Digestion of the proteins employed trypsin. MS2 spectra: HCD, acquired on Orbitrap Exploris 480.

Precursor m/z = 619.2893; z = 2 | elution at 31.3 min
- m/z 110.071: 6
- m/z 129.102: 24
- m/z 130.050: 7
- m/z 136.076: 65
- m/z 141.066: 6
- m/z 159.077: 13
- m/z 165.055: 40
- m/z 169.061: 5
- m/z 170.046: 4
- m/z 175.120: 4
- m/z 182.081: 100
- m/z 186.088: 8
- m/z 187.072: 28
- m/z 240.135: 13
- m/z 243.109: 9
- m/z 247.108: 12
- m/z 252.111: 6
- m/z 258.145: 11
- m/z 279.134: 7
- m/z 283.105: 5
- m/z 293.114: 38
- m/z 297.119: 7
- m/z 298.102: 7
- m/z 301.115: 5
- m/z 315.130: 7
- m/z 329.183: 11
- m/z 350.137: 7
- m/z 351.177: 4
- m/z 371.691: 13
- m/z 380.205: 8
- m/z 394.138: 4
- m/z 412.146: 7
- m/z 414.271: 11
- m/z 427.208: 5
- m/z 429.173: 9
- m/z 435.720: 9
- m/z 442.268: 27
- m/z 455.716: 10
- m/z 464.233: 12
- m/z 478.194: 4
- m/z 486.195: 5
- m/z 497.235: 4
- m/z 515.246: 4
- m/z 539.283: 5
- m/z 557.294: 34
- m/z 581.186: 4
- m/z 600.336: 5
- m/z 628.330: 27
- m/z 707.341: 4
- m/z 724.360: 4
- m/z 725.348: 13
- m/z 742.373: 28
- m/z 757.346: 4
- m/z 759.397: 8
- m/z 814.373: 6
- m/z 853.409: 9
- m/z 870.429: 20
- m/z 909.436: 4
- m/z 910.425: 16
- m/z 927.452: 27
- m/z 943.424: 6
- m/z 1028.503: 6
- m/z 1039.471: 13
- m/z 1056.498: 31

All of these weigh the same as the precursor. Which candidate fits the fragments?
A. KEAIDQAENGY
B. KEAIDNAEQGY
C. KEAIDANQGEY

Answer: C (KEAIDANQGEY).

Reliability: 99%
Fragment assignments:
136.076 imm Y
159.077 internal DA-CO
182.081 y1
186.088 internal AN
187.072 internal DA
240.135 b2-H2O
243.109 internal NQ
258.145 b2
293.114 y2-H2O
297.119 internal QGE-H2O
301.115 internal DAN
315.130 internal QGE
329.183 b3
350.137 y3-H2O
371.691 b7(2+)
414.271 a4
427.208 b8-NH3(2+)
429.173 internal DANQ
435.720 b8(2+)
442.268 b4
455.716 b9-NH3(2+)
464.233 b9(2+)
478.194 y4-H2O
539.283 b5-H2O
557.294 b5
600.336 a6
628.330 b6
724.360 b7-H2O
725.348 b7-NH3
742.373 b7
853.409 b8-NH3
870.429 b8
909.436 b9-H2O
910.425 b9-NH3
927.452 b9
1028.503 a10
1039.471 b10-NH3
1056.498 b10